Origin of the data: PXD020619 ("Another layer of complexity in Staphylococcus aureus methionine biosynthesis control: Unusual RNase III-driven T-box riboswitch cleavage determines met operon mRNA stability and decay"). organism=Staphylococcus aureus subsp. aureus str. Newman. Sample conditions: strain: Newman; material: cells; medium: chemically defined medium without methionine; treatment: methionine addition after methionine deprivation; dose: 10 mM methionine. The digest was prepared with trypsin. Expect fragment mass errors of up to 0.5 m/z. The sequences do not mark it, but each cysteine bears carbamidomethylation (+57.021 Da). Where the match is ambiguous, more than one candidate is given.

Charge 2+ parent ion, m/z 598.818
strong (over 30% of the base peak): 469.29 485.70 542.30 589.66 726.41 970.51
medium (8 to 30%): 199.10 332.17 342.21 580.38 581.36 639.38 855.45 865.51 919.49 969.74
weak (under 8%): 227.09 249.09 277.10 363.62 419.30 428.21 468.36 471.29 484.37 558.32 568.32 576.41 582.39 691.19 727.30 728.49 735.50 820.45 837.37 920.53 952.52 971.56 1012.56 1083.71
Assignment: IIDESGLHFR(+10.01) [50%]; alternatively LIDESGLHFR(+10.01) [50%]
Matched peaks, assuming the first: 332.17 (y2), 469.29 (y3), 582.39 (y4), 639.38 (y5), 726.41 (y6), 363.62 (y6(2+)), 855.45 (y7), 428.21 (y7(2+)), 970.51 (y8), 485.70 (y8(2+)), 1083.71 (y9), 542.30 (y9(2+)), 227.09 (b2), 342.21 (b3), 471.29 (b4), 558.32 (b5), 728.49 (b7), 865.51 (b8), 1012.56 (b9), 419.30 (y7-H2O(2+)), 952.52 (y8-H2O), 199.10 (a2), 589.66 (prec-H2O(2+)), 727.30 (y6 M+1), 971.56 (y8 M+1)